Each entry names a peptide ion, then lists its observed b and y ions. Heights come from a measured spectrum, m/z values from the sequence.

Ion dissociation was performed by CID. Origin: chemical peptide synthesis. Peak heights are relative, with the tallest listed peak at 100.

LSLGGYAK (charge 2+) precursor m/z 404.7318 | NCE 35
147.113 | 1 y1
201.123 | 36 b2
218.150 | 1 y2
248.132 | 1 y5²⁺
304.674 | 10 y6²⁺
314.207 | 2 b3
348.190 | 1 y7²⁺
371.229 | 2 b4
381.213 | 1 y3
428.250 | 1 b5
438.235 | 5 y4
495.256 | 40 y5
591.314 | 1 b6
608.340 | 100 y6
662.351 | 1 b7
695.372 | 24 y7

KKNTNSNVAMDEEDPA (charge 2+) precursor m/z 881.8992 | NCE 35
257.197 | 1 b2
302.135 | 2 y3
371.240 | 1 b3
431.177 | 1 y4
472.288 | 1 b4
479.259 | 1 b9²⁺
544.779 | 1 b10²⁺
560.220 | 1 y5
586.331 | 1 b5
602.293 | 3 b11²⁺
666.814 | 1 b12²⁺
673.363 | 2 b6
675.247 | 1 y6
731.336 | 3 b13²⁺
787.406 | 2 b7
788.849 | 100 b14²⁺
806.287 | 2 y7
817.852 | 1 y15²⁺
837.375 | 3 b15²⁺
886.474 | 5 b8
957.511 | 7 b9
976.393 | 1 y9
1088.552 | 8 b10
1090.436 | 1 y10
1177.468 | 1 y11
1203.579 | 9 b11
1291.511 | 1 y12
1332.621 | 2 b12
1392.558 | 1 y13
1461.664 | 3 b13
1506.601 | 1 y14
1576.691 | 16 b14
1634.696 | 1 y15

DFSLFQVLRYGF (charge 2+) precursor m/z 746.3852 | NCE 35
223.108 | 1 y2
263.103 | 24 b2
350.135 | 4 b3
386.171 | 14 y3
463.219 | 5 b4
515.279 | 2 y8²⁺
542.272 | 36 y4
610.287 | 9 b5
615.338 | 65 y10²⁺
635.335 | 14 b10²⁺
655.356 | 43 y5
663.846 | 100 b11²⁺
738.346 | 19 b6
754.425 | 1 y6
837.414 | 9 b7
882.483 | 3 y7
950.498 | 17 b8
1029.552 | 11 y8
1106.599 | 41 b9
1142.636 | 2 y9
1229.668 | 4 y10
1269.663 | 3 b10
1326.684 | 7 b11

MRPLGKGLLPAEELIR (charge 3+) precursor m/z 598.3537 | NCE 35
175.119 | 1 y1
193.104 | 1 b3²⁺
201.147 | 8 y3²⁺
278.157 | 1 b5²⁺
288.149 | 15 b2
288.203 | 15 y2
330.190 | 1 y5²⁺
342.205 | 1 b6²⁺
365.708 | 1 y6²⁺
370.715 | 1 b7²⁺
385.202 | 1 b3
401.287 | 2 y3
414.235 | 35 y7²⁺
427.257 | 8 b8²⁺
470.777 | 12 y8²⁺
483.799 | 43 b9²⁺
498.286 | 9 b4
527.319 | 1 y9²⁺
530.330 | 6 y4
532.326 | 3 b10²⁺
555.307 | 6 b5
619.877 | 1 y11²⁺
632.366 | 2 b12²⁺
648.388 | 1 y12²⁺
659.372 | 11 y5
683.402 | 12 b6
696.887 | 2 b13²⁺
704.930 | 1 y13²⁺
730.409 | 8 y6
740.424 | 3 b7
753.429 | 14 b14²⁺
753.456 | 14 y14²⁺
809.971 | 3 b15²⁺
827.462 | 100 y7
831.507 | 1 y15²⁺
853.508 | 5 b8
940.546 | 6 y8
966.592 | 17 b9
1053.630 | 1 y9
1063.645 | 1 b10
1110.652 | 2 y10
1134.682 | 1 b11

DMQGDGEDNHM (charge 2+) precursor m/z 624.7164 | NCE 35
247.075 | 11 b2
287.117 | 2 y2
323.118 | 1 y5²⁺
351.629 | 1 y6²⁺
375.133 | 15 b3
401.160 | 7 y3
409.143 | 1 y7²⁺
432.155 | 8 b4
437.653 | 1 y8²⁺
501.683 | 86 y9²⁺
516.187 | 22 y4
547.182 | 12 b5
550.191 | 5 b10²⁺
567.203 | 6 y10²⁺
604.203 | 3 b6
645.230 | 7 y5
702.251 | 33 y6
733.246 | 8 b7
817.278 | 21 y7
848.273 | 4 b8
874.300 | 100 y8
962.316 | 1 b9
1002.358 | 15 y9
1099.375 | 1 b10

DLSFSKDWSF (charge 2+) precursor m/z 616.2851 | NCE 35
229.118 | 24 b2
253.118 | 29 y2
316.150 | 19 b3
385.179 | 1 y6²⁺
397.190 | 1 b7²⁺
439.198 | 4 y3
458.714 | 1 y7²⁺
463.219 | 5 b4
490.230 | 2 b8²⁺
502.230 | 27 y8²⁺
533.746 | 30 b9²⁺
550.251 | 11 b5
554.225 | 5 y4
558.772 | 3 y9²⁺
678.346 | 6 b6
682.320 | 21 y5
769.352 | 71 y6
793.373 | 9 b7
916.420 | 52 y7
979.452 | 66 b8
1003.452 | 100 y8
1066.484 | 75 b9
1116.536 | 1 y9

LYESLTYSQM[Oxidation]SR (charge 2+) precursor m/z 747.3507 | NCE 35
262.151 | 4 y2
277.155 | 8 b2
406.197 | 6 b3
409.186 | 10 y3
444.698 | 1 y7²⁺
493.229 | 6 b4
501.240 | 1 y8²⁺
537.245 | 19 y4
606.313 | 26 b5
609.277 | 13 y10²⁺
624.277 | 78 y5
690.809 | 9 y11²⁺
707.361 | 19 b6
787.340 | 70 y6
870.424 | 17 b7
888.388 | 100 y7
957.456 | 4 b8
1001.472 | 14 y8
1085.515 | 5 b9
1088.504 | 28 y9
1217.547 | 14 y10
1232.550 | 5 b10
1319.582 | 4 b11
1380.610 | 1 y11

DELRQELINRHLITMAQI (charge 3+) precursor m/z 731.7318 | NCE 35
245.077 | 1 b2
260.160 | 3 y2
331.198 | 4 y3
358.161 | 1 b3
386.185 | 1 b6²⁺
442.727 | 1 b7²⁺
462.238 | 1 y4
499.269 | 1 b8²⁺
514.262 | 1 b4
541.811 | 1 y9²⁺
556.291 | 1 b9²⁺
563.286 | 8 y5
598.832 | 1 y10²⁺
634.341 | 4 b10²⁺
642.321 | 1 b5
655.374 | 3 y11²⁺
676.370 | 5 y6
711.916 | 5 y12²⁺
759.413 | 25 b12²⁺
771.363 | 3 b6
776.437 | 1 y13²⁺
789.454 | 1 y7
815.955 | 70 b13²⁺
840.467 | 1 y14²⁺
866.479 | 25 b14²⁺
884.447 | 2 b7
918.517 | 6 y15²⁺
926.513 | 2 y8
931.999 | 49 b15²⁺
967.517 | 100 b16²⁺
997.531 | 1 b8
1031.547 | 40 b17²⁺
1039.581 | 1 y17²⁺
1082.614 | 1 y9
1111.574 | 1 b9
1196.657 | 1 y10
1267.675 | 1 b10
1309.741 | 1 y11
1551.868 | 1 y13

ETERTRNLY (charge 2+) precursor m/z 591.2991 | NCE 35
182.081 | 2 y1
231.098 | 1 b2
283.158 | 1 y4²⁺
295.165 | 1 y2
309.148 | 1 b5²⁺
333.682 | 1 y5²⁺
360.140 | 1 b3
387.199 | 4 b6²⁺
409.208 | 1 y3
411.733 | 22 y6²⁺
444.220 | 9 b7²⁺
476.254 | 2 y7²⁺
500.762 | 14 b8²⁺
516.241 | 2 b4
526.778 | 100 y8²⁺
565.309 | 4 y4
617.289 | 1 b5
666.357 | 5 y5
773.390 | 1 b6
822.458 | 1 y6
887.433 | 1 b7
1000.517 | 1 b8

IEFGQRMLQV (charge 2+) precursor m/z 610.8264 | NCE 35
243.134 | 12 b2
246.145 | 9 y2
359.229 | 3 y3
366.195 | 2 b6²⁺
390.202 | 4 b3
416.229 | 1 y7²⁺
431.716 | 8 b7²⁺
447.224 | 3 b4
488.258 | 9 b8²⁺
489.763 | 33 y8²⁺
552.287 | 100 b9²⁺
554.284 | 17 y9²⁺
575.282 | 14 b5
646.370 | 7 y5
731.383 | 7 b6
774.429 | 3 y6
831.451 | 13 y7
862.424 | 16 b7
975.508 | 32 b8
978.519 | 22 y8
1103.567 | 4 b9
1107.562 | 1 y9

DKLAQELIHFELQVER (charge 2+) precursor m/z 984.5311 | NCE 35
304.162 | 2 y2
357.213 | 4 b3
403.230 | 7 y3
428.250 | 5 b4
456.263 | 1 b8²⁺
529.275 | 4 y8²⁺
531.289 | 12 y4
556.309 | 7 b5
598.327 | 3 b10²⁺
642.359 | 3 y10²⁺
644.373 | 38 y5
685.352 | 11 b6
719.390 | 2 b12²⁺
770.910 | 9 y12²⁺
773.415 | 49 y6
783.420 | 6 b13²⁺
798.436 | 26 b7
806.428 | 44 y13²⁺
862.970 | 50 y14²⁺
897.475 | 7 b15²⁺
911.520 | 55 b8
920.484 | 100 y7
927.018 | 94 y15²⁺

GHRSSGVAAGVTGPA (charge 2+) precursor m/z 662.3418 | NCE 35
187.108 | 7 y2
195.088 | 1 b2
244.129 | 14 y3
345.177 | 29 y4
351.189 | 4 b3
376.694 | 1 b8²⁺
412.212 | 3 b9²⁺
438.221 | 2 b4
440.723 | 7 b10²⁺
444.245 | 5 y5
490.257 | 17 b11²⁺
501.267 | 16 y6
525.253 | 6 b5
540.781 | 42 b12²⁺
565.302 | 1 y13²⁺
569.292 | 57 b13²⁺
572.304 | 17 y7
582.274 | 8 b6
617.818 | 26 b14²⁺
633.831 | 1 y14²⁺
643.341 | 25 y8
681.343 | 35 b7
742.409 | 1 y9
752.380 | 29 b8
799.431 | 2 y10
823.417 | 47 b9
880.438 | 12 b10
886.463 | 2 y11
973.495 | 3 y12
979.507 | 100 b11
1080.554 | 32 b12
1129.596 | 10 y13
1137.576 | 48 b13

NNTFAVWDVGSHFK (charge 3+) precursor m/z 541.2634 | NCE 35
216.124 | 1 y3²⁺
229.093 | 11 b2
288.150 | 1 y5²⁺
294.181 | 2 y2
330.141 | 3 b3
337.685 | 7 y6²⁺
395.198 | 5 y7²⁺
431.240 | 1 y3
477.209 | 1 b4
488.238 | 6 y8²⁺
518.272 | 4 y4
537.772 | 1 y9²⁺
548.246 | 1 b5
573.291 | 17 y10²⁺
575.294 | 10 y5
646.825 | 54 y11²⁺
647.315 | 54 b6
664.805 | 1 b12²⁺
674.362 | 2 y6
697.349 | 100 y12²⁺
738.339 | 3 b13²⁺
754.370 | 18 y13²⁺
789.389 | 3 y7
833.394 | 1 b7
948.421 | 1 b8
975.468 | 1 y8
1074.537 | 1 y9
1145.574 | 1 y10
1292.642 | 1 y11